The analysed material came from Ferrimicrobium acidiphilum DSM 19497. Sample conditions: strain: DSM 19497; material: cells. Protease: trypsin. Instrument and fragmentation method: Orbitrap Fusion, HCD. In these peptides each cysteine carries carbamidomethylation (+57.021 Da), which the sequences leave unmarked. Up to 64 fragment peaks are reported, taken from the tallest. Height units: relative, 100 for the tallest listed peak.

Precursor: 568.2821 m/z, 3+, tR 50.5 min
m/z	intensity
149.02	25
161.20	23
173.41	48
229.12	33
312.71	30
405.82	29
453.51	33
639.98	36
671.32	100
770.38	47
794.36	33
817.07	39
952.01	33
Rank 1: DLVYVEDVVDAFYR
Conf.: low
Lower-ranked matches: none
Measured neutral mass: 1701.824 Da
Explained peaks: 671.32 is y5, 770.38 is y6, 229.12 is b2